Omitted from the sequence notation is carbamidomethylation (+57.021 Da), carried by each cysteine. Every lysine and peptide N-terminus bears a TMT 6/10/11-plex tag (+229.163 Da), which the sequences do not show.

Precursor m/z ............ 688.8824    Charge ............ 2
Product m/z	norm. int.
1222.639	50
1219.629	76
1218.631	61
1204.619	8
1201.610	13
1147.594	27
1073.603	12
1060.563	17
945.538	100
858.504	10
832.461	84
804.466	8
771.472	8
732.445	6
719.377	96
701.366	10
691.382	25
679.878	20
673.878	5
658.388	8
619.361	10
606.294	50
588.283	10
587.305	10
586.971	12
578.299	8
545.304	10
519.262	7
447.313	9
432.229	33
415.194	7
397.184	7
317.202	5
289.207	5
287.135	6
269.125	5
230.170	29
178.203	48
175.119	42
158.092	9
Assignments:
- 175.119: y1
- 545.304: y4
- 658.388: y5
- 771.472: y6
- 858.504: y7
- 1060.563: y9
- 317.202: b1
- 432.229: b2
- 519.262: b3
- 606.294: b4
- 719.377: b5
- 832.461: b6
- 945.538: b7
- 1073.603: b8
- 158.092: y1-NH3
- 287.135: y2-NH3
- 415.194: y3-NH3
- 588.283: b4-H2O
- 701.366: b5-H2O
- 289.207: a1
- 578.299: a4
- 691.382: a5
- 804.466: a6
- 679.878: precursor-H2O(2+)
- 230.170: cleaved tag
Assignment: SDSSIILQER (very strong, 99%)
Mods: only the fixed ones
Molecular formula: C55[13C]4H102N15[15N]O21
Calculated monoisotopic mass: 1375.7510 Da
Precursor error: -0.5 ppm
Share of listed intensity explained: 64%
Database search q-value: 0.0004
Protein: Microsomal triglyceride transfer protein large subunit (Mttp, O08601)
Protein positions: 383-392
Organism: Mus musculus
Precursor neutral mass: 1375.750 Da

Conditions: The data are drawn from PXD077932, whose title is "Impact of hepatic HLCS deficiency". Organism of origin: Mus musculus. The sample: run type: fraction series; material: liver; genotype: Hlcs floxed; time: 24 h fasted; tmt mix: eGFP-injected control and iCre-injected Hlcs liver knockout; fraction: 21. The protease used was trypsin. Acquisition: HCD on Orbitrap Fusion Lumos.